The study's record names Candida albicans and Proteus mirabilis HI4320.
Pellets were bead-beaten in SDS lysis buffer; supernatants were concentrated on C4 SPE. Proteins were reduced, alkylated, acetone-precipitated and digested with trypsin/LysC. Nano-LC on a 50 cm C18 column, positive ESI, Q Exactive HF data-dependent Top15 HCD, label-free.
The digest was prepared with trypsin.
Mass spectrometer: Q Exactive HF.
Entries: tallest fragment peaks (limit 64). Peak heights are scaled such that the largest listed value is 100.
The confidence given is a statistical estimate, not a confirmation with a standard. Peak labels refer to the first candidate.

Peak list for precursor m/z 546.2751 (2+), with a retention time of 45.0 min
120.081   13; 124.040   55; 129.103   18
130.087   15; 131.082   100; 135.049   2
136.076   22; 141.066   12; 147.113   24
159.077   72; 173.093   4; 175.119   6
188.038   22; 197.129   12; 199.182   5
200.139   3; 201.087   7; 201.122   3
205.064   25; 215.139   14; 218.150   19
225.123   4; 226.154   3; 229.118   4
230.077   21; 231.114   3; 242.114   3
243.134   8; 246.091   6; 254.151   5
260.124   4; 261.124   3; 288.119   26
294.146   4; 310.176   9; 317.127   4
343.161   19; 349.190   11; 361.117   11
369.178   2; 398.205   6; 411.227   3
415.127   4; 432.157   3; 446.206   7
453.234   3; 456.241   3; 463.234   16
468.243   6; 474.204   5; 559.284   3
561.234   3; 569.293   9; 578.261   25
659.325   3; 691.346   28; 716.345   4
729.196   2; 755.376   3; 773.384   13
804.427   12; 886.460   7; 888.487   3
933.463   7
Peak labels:
ion	m/z
y1+ +K	147.11
y2+ +A	218.15
y3+ +M	349.19
y4+ +N	463.23
y5+ +D	578.26
y6+ +L	691.35
y7+ +L	804.43
y8+ +E	933.46
b2+ +SA	159.08
b3+ +E	288.12
y1-H2O+	129.10
y1-NH3+	130.09
y2-H2O+	200.14
y2-NH3+	201.12
y4-NH3+	446.21
y5-NH3+	561.23
b2-H2O+	141.07
a2+	131.08
a3+	260.12
internal AE-CO	173.09
internal AE	201.09
internal EL-CO	215.14
internal EL-H2O	225.12
internal LD	229.12
internal DN	230.08
internal EL	243.13
internal NM	246.09
internal NMA	317.13
internal LDN	343.16
internal DNM	361.12
internal DNMA	432.16
internal LDNM	474.20
Top candidate: SAELLDNMAK
Estimated confidence: 99%
Mods: none
Molecular formula: C45H78N12O17S
Matched intensity: 66%
Bonds covered: 8 of 9
From protein: Z-ring associated protein G (PMI3667, B4EXL7)
Species: Proteus mirabilis
Observed mass: 1090.536 Da
Order not fixed by the main ion series: S1-A2